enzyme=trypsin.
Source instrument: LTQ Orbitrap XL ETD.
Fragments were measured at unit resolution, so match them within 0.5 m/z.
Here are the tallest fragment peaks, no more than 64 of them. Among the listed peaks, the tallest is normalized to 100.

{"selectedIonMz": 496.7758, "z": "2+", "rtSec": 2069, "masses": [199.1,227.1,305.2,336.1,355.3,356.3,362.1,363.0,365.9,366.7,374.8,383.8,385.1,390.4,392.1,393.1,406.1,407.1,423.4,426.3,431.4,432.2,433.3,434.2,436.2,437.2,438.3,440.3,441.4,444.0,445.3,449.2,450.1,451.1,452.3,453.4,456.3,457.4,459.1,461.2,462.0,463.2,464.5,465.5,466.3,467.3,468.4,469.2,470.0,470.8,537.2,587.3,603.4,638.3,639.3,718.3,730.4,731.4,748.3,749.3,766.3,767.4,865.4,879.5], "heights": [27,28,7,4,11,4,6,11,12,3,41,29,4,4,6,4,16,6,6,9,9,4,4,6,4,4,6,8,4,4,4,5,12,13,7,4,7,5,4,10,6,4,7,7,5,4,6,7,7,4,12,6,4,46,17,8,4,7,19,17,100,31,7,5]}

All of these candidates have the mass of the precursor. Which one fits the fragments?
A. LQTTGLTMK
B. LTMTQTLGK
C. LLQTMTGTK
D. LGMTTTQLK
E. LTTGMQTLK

(C)
Match counts for b and y ions: 3 for A, 2 for B, 12 for C, 2 for D and 2 for E.

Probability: 99%
Fragment assignments: [(305.2, "y3"), (406.1, "y4"), (537.2, "y5"), (638.3, "y6"), (766.3, "y7"), (383.8, "y7²⁺"), (879.5, "y8"), (227.1, "b2"), (355.3, "b3"), (456.3, "b4"), (587.3, "b5"), (748.3, "y7-H2O"), (374.8, "y7-H2O²⁺"), (431.4, "y8-H2O²⁺"), (438.3, "b4-H2O"), (199.1, "a2"), (356.3, "b3 13C"), (407.1, "y4 13C"), (639.3, "y6 13C"), (767.4, "y7 13C")]